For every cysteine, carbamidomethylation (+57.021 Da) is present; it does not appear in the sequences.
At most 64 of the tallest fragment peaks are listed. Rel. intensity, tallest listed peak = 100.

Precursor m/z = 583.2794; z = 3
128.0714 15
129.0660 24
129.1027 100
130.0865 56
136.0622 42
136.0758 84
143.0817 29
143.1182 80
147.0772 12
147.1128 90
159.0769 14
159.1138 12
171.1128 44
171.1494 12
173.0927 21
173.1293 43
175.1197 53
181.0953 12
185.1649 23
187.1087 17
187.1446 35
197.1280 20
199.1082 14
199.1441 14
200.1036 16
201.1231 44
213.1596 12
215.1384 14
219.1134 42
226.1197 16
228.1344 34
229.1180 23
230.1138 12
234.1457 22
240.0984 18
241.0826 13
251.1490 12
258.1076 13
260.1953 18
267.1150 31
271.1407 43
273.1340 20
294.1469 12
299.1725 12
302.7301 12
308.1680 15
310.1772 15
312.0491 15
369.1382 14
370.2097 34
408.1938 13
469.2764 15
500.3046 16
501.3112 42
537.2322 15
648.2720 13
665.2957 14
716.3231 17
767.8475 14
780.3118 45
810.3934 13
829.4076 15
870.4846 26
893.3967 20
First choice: AAQVVEEQIDQEM[Oxidation]NK
Match confidence: near certain, 98%
PTMs: oxidation on M13
Error: +4.0 ppm
From protein: Thioredoxin domain-containing protein 9 (txdc-9, Q11183)
Protein positions: 16-30
Protein's organism: Caenorhabditis elegans
Order taken from the database: E6-Q8, M13-N14
Peak identities: 129.10: y1-H2O, 130.09: y1-NH3, 143.08: b2, 147.11: y1, 271.14: b3, 299.17: internal-AQV, 370.21: b4, 408.19: y3, 469.28: b5, 537.23: y4, 648.27: y5-NH3, 665.30: y5, 716.32: y6-CH4SO, 780.31: y6, 829.41: y7-CH4SO, 893.40: y7

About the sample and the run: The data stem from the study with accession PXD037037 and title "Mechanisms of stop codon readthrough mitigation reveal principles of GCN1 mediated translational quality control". Species listed for the study: Caenorhabditis elegans and Homo sapiens. Digest: trypsin. These are HCD spectra acquired on Q Exactive HF.